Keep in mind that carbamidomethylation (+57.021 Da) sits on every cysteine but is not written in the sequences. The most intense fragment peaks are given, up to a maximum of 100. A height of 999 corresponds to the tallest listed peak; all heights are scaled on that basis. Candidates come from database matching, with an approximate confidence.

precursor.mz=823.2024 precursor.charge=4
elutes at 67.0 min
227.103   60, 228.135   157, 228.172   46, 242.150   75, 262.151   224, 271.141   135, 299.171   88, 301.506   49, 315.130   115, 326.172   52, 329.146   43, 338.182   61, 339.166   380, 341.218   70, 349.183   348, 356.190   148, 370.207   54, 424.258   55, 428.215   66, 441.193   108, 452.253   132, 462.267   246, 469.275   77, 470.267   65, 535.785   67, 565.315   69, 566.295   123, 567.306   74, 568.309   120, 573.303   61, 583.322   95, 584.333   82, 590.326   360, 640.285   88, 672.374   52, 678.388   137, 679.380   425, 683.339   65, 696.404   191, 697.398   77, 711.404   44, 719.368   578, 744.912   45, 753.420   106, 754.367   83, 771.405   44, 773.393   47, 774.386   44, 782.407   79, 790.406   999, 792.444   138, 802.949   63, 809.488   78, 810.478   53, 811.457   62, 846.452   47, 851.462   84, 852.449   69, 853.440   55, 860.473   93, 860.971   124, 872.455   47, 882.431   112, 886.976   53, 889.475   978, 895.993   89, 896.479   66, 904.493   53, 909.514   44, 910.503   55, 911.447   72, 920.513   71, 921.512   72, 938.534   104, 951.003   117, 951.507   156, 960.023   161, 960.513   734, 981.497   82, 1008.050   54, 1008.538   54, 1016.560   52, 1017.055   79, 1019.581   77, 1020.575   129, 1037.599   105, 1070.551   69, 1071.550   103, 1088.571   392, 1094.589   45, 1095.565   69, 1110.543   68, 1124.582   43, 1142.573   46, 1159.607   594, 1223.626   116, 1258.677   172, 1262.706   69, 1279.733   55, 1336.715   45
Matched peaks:
262.151	y2
349.183	y3
462.267	y4
590.326	y5
719.368	y6
790.406	y7
889.475	y8
960.513	y9
1088.571	y10
1159.607	y11
1258.677	y12
228.135	b2
356.190	b3
469.275	b4
583.322	b5
696.404	b6
809.488	b7
938.534	b8
1037.599	b9
1279.733	b11
753.420	b13 2+
802.949	b14 2+
860.473	b15 2+
895.993	b16 2+
960.023	b17 2+
1016.560	b18 2+
573.303	y5-NH3
872.455	y8-NH3
1070.551	y10-H2O
1071.550	y10-NH3
535.785	y10-H2O 2+
1142.573	y11-NH3
338.182	b3-H2O
339.166	b3-NH3
452.253	b4-NH3
565.315	b5-H2O
566.295	b5-NH3
678.388	b6-H2O
679.380	b6-NH3
920.513	b8-H2O
921.512	b8-NH3
1019.581	b9-H2O
1020.575	b9-NH3
1262.706	b11-NH3
744.912	b13-NH3 2+
851.462	b15-H2O 2+
886.976	b16-H2O 2+
951.003	b17-H2O 2+
951.507	b17-NH3 2+
1008.050	b18-NH3 2+
227.103	int PE
228.172	int VK
242.150	int QL
271.141	int AQA
299.171	int VAQ
315.130	int DAQ
326.172	int PEV
329.146	int AEQ
341.218	int VQL
370.207	int VAQA
428.215	int DAQL
860.971	b15 2+ 13C
1017.055	b18 2+ 13C
Suggested sequence: QVQLNILEVKNPEVDAQLVAQAVAEQLSSR
Certainty: 0.99
Next best: none
Chemical formula: C142H241N41O48
Share of listed intensity explained: 81%
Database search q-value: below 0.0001
Observed mass: 3288.780 Da
Order taken from the database: Q1-V2, K10-N11, P12-E13, S29-R30

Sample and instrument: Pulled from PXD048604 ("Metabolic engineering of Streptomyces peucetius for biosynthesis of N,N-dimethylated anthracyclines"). The sample derives from Streptomyces peucetius subsp. caesius. Digested with trypsin. Fragment spectra were generated by HCD and measured on Q Exactive HF.